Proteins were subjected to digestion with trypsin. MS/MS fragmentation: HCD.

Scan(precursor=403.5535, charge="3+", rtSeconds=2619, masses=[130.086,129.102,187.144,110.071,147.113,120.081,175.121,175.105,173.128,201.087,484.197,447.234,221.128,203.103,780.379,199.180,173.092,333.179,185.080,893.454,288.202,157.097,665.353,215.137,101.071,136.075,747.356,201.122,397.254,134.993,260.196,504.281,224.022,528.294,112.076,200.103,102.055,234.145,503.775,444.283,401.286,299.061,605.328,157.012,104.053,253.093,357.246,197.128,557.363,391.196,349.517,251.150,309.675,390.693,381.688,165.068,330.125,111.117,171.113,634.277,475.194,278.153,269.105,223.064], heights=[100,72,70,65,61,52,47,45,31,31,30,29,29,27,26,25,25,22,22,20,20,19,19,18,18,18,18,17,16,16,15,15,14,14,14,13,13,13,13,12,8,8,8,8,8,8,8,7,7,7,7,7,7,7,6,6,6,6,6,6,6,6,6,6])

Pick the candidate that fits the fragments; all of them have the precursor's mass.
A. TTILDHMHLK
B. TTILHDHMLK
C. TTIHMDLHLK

TTILDHMHLK, labeled A.

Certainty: 99%
Annotated peaks:
147.113: y1
260.196: y2
397.254: y3
528.294: y4
665.353: y5
333.179: y5^2+
780.379: y6
390.693: y6^2+
893.454: y7
447.234: y7^2+
503.775: y8^2+
203.103: b2
129.102: y1-H2O
130.086: y1-NH3
381.688: y6-H2O^2+
175.105: a2
104.053: immonium M
110.071: immonium H
504.281: y8^2+ isotope